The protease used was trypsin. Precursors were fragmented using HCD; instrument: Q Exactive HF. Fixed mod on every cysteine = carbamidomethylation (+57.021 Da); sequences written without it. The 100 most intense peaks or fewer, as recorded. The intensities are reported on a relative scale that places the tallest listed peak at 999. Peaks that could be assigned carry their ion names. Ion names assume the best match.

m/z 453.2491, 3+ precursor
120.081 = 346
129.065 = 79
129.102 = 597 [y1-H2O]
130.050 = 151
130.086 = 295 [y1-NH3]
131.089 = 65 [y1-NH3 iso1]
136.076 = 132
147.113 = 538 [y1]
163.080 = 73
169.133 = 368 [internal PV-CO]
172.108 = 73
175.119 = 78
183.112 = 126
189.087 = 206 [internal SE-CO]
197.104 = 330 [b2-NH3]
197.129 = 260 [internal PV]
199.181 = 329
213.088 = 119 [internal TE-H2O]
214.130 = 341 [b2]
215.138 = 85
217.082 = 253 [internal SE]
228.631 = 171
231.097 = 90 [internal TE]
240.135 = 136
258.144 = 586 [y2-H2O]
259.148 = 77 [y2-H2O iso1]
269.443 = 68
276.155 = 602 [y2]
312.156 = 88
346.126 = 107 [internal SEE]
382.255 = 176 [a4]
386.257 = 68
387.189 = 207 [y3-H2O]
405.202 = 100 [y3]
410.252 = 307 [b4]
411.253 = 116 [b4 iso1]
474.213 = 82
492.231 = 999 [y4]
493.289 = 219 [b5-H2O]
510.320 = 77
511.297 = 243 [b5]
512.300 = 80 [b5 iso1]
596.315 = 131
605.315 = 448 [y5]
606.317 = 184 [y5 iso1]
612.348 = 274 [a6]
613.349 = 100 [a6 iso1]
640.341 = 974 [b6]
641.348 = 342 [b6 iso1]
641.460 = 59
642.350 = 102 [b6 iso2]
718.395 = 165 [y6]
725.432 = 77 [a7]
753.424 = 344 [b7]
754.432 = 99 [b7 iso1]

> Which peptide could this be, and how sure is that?
GRPVTELLSEEK [almost certain]

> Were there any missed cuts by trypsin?
The peptide contains none.

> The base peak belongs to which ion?
Peak at m/z 492.231, assigned y4: the last 4 residues (SEEK), charge 1+.